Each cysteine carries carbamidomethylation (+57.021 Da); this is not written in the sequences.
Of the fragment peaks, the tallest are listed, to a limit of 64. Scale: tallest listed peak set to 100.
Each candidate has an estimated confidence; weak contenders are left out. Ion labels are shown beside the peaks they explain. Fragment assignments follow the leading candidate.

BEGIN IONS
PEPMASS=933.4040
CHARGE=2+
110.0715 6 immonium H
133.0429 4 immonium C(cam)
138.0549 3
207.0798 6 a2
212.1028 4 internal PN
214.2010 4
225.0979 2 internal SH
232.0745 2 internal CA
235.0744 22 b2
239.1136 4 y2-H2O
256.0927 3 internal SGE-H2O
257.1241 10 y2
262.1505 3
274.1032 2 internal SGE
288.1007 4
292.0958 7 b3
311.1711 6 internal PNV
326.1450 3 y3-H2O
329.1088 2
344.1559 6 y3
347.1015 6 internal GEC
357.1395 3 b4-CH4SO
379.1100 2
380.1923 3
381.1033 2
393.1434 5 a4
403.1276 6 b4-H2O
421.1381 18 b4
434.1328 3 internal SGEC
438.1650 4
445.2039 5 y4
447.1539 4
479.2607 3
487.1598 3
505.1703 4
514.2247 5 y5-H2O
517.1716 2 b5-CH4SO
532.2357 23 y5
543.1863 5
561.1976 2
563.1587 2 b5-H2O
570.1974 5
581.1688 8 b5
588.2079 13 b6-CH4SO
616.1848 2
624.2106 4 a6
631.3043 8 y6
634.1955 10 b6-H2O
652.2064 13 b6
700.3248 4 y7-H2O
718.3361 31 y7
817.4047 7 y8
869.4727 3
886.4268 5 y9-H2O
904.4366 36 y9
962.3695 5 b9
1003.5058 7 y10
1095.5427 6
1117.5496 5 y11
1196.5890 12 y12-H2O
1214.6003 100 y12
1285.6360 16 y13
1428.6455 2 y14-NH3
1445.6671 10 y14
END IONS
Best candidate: M(ox)SGECAPNVSVSVSTSHT (very strong, 99%)
Modified residues: oxidation on M1
Formula: C73H120N22O31S2
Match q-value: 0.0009
Source protein: Keratin, type II cytoskeletal 1 (KRT1, P04264)
Neutral mass: 1864.793 Da
Specificity: one end was not made by the enzyme
Order not fixed by the main ion series: M1-S2, H17-T18

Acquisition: organism=Nicotiana benthamiana. Sample details: material: leaf; extract: streptavidin-enriched biotinylated proteins; treatment: biotin labelling; method: Q Exactive HF, top7; pooled peak list. enzyme=trypsin. Fragment m/z values are singly charged equivalents where a charge could be assigned, and as recorded otherwise.